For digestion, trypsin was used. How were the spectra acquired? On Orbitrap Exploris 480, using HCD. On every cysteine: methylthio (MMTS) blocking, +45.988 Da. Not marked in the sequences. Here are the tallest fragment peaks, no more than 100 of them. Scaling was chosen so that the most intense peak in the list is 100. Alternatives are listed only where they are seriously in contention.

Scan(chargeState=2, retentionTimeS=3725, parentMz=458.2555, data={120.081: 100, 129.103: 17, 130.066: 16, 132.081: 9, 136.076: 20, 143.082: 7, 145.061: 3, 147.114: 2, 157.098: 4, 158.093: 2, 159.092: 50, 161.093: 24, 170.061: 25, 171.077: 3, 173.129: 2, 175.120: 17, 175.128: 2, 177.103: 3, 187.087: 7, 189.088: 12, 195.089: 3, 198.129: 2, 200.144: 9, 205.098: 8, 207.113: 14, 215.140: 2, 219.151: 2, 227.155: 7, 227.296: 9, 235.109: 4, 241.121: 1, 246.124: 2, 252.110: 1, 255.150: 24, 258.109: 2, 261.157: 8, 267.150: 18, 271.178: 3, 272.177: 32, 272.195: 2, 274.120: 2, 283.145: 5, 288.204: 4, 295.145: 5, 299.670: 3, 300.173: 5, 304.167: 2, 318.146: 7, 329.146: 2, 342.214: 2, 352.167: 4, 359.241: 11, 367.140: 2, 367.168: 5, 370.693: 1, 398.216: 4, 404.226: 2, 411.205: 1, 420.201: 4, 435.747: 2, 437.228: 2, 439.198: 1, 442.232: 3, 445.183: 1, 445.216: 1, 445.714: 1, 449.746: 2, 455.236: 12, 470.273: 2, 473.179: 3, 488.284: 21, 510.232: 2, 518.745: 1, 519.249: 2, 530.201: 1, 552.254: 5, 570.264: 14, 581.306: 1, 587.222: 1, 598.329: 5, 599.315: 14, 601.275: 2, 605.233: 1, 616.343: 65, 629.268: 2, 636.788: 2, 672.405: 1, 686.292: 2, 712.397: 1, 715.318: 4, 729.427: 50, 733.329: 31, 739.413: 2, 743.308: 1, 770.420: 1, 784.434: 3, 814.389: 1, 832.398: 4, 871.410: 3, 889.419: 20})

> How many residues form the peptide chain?
Length: 7 residues.

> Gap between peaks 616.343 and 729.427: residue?
The residue matching the gap of 113.084 is leucine or isoleucine (L/I), residue mass 113.084.

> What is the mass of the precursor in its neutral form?
Applying (m/z − 1.00728) × 2 yields 914.496 Da.

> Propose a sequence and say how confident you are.
WLQEALR (99%)

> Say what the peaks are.
mz,ion
616.343,y_5
159.092,imm. W
729.427,y_6
272.177,a_2
488.284,y_4
175.120,y_1
599.315,y_5-NH3
359.241,y_3
598.329,y_5-H2O
300.173,b_2
288.204,y_2
271.178,y_2-NH3
299.670,y_5-H2O^2
442.232,internal-LQEA
158.093,y_1-NH3
329.146,internal-QEA
449.746,prec-NH3^2
470.273,y_4-H2O
342.214,y_3-NH3
411.205,b_3-NH3
712.397,y_6-NH3

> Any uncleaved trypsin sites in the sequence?
Zero missed sites.

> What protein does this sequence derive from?
Sec1 family domain-containing protein MIP3 (MIP3, F4IP69), residues 447 to 453.

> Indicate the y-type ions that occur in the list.
y1, y2, y3, y4, y5 and y6.

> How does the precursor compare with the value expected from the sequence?
Error -1.0 ppm vs. calculated m/z 458.2560.